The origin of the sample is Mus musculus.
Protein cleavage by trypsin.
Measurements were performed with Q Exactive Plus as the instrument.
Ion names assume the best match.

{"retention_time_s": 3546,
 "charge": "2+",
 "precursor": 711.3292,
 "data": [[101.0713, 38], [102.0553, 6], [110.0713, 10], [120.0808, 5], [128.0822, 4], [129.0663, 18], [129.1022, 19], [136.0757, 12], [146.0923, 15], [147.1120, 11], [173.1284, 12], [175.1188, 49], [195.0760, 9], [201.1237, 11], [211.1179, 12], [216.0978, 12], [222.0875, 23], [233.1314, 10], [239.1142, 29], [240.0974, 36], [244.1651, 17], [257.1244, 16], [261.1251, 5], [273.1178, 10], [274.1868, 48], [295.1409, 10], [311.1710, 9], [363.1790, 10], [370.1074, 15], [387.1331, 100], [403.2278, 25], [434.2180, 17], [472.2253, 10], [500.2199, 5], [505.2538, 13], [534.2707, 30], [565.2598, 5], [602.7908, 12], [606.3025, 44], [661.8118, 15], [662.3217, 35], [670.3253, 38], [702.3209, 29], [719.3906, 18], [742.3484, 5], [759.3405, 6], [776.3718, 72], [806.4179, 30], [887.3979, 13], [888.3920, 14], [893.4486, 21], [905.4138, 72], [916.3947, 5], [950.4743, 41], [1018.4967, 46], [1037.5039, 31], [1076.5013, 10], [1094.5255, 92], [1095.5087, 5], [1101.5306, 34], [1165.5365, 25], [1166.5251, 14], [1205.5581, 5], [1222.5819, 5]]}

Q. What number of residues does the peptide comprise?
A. Number of residues: 11.

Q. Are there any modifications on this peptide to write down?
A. Yep: oxidation on M3.

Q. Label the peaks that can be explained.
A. y1 +R = 175.1188, y2 +V = 274.1868, y3 +E = 403.2278, y4 +M = 534.2707, y6 +NQ = 776.3718, y7 +E = 905.4138, y8 +L = 1018.4967, y9 +M[Oxidation] = 1165.5365, b2 +QQ = 257.1244, b7 = 888.3920, y6-NH3 = 759.3405, y7-H2O = 887.3979, y9-CH4SO = 1101.5306, b2-H2O = 239.1142, b2-NH3 = 240.0974, b3-NH3 = 387.1331, b4-NH3 = 500.2199, a1 = 101.0713, precursor-H2O^2+ = 702.3209, M[Oxidation]L-CO internal = 233.1314, M[Oxidation]L internal = 261.1251, E immonium = 102.0553

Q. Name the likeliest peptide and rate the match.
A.
- QQM[Oxidation]LENQMEVR (99%)
Probably mixed in: LSQGSGSSITAAGMR, charge 2, m/z 711.86; its peaks: b2 = 201.1237, y3 = 363.1790, y4 = 434.2180, y5 = 505.2538, y6 = 606.3025, y7 = 719.3906, y8 = 806.4179, y9 = 893.4486, y10 = 950.4743, y11 = 1037.5039, y12 = 1094.5255, y13 = 1222.5819